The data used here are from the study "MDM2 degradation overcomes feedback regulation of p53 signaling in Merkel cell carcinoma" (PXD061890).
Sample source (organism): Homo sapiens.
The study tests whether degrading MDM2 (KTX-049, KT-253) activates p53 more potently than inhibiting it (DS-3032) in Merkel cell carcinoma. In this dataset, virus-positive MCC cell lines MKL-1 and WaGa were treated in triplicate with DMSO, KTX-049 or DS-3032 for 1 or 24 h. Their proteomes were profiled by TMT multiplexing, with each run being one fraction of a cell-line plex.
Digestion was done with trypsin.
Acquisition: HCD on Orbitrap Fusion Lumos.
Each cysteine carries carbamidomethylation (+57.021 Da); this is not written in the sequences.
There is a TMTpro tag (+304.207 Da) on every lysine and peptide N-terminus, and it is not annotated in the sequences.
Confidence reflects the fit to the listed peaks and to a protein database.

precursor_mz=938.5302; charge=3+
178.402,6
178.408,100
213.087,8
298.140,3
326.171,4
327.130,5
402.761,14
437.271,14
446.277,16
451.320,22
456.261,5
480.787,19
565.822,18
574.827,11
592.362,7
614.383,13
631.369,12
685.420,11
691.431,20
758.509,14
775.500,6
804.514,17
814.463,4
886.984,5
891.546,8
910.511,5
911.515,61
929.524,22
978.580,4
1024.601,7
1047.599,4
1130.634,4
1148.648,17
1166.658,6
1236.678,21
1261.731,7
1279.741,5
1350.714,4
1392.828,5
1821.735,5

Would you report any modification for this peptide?
No reportable modification.

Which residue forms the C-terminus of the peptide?
Lysine, K.

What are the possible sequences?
{"SLSVLSSSTIIANPDIPEAYK": "almost certain"}

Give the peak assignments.
911.515 -> y5, 451.320 -> y1, 1236.678 -> y8, 691.431 -> b4, 1148.648 -> b9-H2O, 804.514 -> b5, 614.383 -> y2, 685.420 -> y3, 213.087 -> int(PD), 891.546 -> b6, 1024.601 -> y6, 592.362 -> b3, 1261.731 -> b10-H2O, 1166.658 -> b9, 1279.741 -> b10, 456.261 -> y5^2, 1392.828 -> b11, 327.130 -> int(NPD), 326.171 -> int(PDI), 978.580 -> b7, 814.463 -> y4, 1350.714 -> y9, 1047.599 -> b8-H2O, 298.140 -> int(PEA)

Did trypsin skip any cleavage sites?
No.

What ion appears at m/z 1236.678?
m/z 1236.678 is y8: the last 8 residues (PDIPEAYK), charge 1+.